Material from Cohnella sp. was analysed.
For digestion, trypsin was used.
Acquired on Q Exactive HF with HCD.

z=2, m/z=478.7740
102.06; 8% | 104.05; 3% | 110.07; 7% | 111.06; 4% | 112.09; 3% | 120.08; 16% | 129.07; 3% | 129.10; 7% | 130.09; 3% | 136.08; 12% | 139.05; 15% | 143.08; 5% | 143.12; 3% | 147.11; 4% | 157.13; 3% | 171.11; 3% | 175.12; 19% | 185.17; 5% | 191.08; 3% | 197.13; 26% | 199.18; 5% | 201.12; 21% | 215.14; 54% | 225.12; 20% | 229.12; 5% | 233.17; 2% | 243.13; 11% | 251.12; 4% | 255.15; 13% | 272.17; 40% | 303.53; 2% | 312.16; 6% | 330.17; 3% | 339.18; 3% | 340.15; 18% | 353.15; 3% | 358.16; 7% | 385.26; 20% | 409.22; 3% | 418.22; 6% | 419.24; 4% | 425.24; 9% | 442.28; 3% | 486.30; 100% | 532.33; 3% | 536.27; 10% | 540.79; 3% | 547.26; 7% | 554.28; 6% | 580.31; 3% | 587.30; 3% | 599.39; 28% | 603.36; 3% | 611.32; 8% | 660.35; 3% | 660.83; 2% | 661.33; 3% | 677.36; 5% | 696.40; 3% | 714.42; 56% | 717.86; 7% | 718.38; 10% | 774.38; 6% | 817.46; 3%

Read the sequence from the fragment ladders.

Since the precursor at m/z 478.7740 has charge 2+, its neutral mass is 955.533 Da.

y ions read from the C-terminal end; the starting point is water plus a proton (19.018):
y1 175.12: +156.10 = R
y2 272.17: +97.05 = P
y3 385.26: +113.09 = L/I
y4 486.30: +101.04 = T
y5 599.39: +113.09 = L/I
y6 714.42: +115.03 = D
From the end of the y ladder to the whole peptide (MH+): 242.12 = perhaps E + L/I, or K + N, or N + Q (order unknown)

From a start of one proton (1.007), the b ions read from the N-terminal end:
b2 243.13: +242.12 = perhaps E + L/I, or K + N (order unknown)
b3 358.16: +115.03 = D

Putting the steps together: {242.12}DLTLPR. This is not a full sequence. Read L as L or I.

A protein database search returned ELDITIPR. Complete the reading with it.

EL accounts for the 242.12 gap (calc. 242.127).
Whole peptide: calculated 955.534 Da, measured 955.533.

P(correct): 99%
Peak labels: {"y1": 175.12, "y2": 272.17, "y3": 385.26, "y4": 486.30, "y5": 599.39, "y6": 714.42, "b2": 243.13, "b3": 358.16, "y2-NH3": 255.15, "b2-H2O": 225.12, "b3-H2O": 340.15, "b5-H2O": 554.28, "a1": 102.06, "a2": 215.14, "a3": 330.17, "internal LD-CO": 201.12, "internal LD": 229.12, "immonium R-NH3": 112.09}